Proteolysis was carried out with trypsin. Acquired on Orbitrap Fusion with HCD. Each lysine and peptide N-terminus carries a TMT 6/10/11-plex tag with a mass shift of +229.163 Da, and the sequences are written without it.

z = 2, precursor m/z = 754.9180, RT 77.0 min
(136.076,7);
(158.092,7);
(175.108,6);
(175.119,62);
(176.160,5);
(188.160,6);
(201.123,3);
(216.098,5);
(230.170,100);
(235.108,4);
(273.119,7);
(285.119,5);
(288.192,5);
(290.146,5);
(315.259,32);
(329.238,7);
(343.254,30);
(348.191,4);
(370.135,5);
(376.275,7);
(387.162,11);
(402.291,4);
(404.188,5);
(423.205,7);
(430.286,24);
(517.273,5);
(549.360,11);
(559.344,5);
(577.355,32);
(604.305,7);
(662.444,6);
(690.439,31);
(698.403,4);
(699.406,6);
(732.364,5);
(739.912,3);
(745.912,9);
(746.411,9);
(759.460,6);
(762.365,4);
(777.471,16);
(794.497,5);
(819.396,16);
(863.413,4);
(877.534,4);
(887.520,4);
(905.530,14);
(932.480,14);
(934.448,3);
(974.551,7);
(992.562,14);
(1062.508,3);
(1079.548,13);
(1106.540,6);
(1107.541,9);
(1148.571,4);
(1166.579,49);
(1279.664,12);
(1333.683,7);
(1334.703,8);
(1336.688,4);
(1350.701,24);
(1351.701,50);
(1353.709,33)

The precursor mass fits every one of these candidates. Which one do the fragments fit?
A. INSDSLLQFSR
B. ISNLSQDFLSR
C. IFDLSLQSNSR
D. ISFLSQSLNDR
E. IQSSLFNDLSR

The answer is D. Count of matched b and y ions: 4 for A, 6 for B, 4 for C, 17 for D and 6 for E.

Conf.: confident
Assignments: 158.092 -> y1-NH3; 175.119 -> y1; 201.123 -> internal-LS; 216.098 -> internal-SQ; 230.170 -> intact tag; 235.108 -> internal-SF; 273.119 -> y2-NH3; 290.146 -> y2; 315.259 -> a1; 343.254 -> b1; 348.191 -> internal-SFL; 387.162 -> y3-NH3; 402.291 -> a2; 404.188 -> y3; 430.286 -> b2; 517.273 -> y4; 549.360 -> a3; 559.344 -> b3-H2O; 577.355 -> b3; 604.305 -> y5; 662.444 -> a4; 690.439 -> b4; 732.364 -> y6; 745.912 -> precursor-H2O++; 746.411 -> precursor-NH3++; 759.460 -> b5-H2O; 777.471 -> b5; 819.396 -> y7; 877.534 -> a6; 887.520 -> b6-H2O; 905.530 -> b6; 932.480 -> y8; 974.551 -> b7-H2O; 992.562 -> b7; 1079.548 -> y9; 1148.571 -> y10-H2O; 1166.579 -> y10